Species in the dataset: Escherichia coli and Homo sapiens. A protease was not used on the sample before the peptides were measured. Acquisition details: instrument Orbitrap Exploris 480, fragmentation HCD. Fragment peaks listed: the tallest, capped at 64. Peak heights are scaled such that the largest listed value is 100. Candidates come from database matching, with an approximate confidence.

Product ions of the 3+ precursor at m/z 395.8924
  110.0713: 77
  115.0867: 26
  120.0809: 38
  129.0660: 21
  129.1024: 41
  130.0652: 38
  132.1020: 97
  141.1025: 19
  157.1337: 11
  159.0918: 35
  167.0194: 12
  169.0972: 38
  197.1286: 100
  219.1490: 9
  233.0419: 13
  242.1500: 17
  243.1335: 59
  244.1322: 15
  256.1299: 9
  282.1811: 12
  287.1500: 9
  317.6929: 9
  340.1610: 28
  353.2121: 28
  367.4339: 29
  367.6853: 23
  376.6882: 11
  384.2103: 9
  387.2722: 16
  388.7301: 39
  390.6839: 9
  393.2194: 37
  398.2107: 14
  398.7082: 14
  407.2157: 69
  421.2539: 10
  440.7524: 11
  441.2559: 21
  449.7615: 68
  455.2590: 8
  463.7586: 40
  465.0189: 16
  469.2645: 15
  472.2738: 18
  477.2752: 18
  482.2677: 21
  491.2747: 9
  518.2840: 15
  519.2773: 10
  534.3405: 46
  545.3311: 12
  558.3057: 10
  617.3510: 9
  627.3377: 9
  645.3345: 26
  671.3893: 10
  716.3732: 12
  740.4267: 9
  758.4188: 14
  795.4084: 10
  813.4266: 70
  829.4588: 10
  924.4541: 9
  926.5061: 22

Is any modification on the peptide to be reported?
No reportable modification.

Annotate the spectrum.
120.08 → Imm-F
132.10 → y1
242.15 → b3
645.33 → b7
716.37 → b8
795.41 → b9-H2O
813.43 → b9
926.51 → b10

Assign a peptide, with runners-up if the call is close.
GLAAAFNAPLAGI
Match probability: 0.95

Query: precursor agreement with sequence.
The deviation from the calculated m/z of 395.8924 is 0.0 ppm.

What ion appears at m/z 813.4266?
Identity of m/z 813.4266: b9 - the first 9 residues (GLAAAFNAP), charge 1+.